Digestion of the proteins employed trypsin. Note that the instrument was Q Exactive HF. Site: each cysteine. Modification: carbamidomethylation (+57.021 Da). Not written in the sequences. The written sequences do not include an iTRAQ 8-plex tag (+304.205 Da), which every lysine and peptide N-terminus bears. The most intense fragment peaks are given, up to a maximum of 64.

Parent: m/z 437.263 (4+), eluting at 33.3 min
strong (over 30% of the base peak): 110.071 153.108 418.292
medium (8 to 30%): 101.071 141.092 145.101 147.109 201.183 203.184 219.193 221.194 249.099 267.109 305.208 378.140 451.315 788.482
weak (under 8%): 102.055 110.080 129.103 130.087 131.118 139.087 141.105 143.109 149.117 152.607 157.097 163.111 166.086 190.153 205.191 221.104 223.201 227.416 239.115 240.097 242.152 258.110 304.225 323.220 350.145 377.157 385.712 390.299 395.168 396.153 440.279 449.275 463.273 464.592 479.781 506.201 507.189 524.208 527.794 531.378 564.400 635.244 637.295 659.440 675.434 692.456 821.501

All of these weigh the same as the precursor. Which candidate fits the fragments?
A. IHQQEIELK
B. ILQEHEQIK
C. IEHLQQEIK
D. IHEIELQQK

B, which is ILQEHEQIK. Ion types: b and y; matched: 3 for A, 11 for B, 5 for C and 2 for D.

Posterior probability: 0.99
Peak assignments: y1 = 451.315, y2 = 564.400, y3 = 692.456, y4 = 821.501, y5^2 = 479.781, b1 = 418.292, b2 = 531.378, b3 = 659.440, b4 = 788.482, b5^2 = 463.273, b6^2 = 527.794, y3-NH3 = 675.434, a1 = 390.299, int QEH-H2O = 377.157, int QEH = 395.168, int QEHE = 524.208, imm. Q = 101.071, imm. E = 102.055, imm. H = 110.071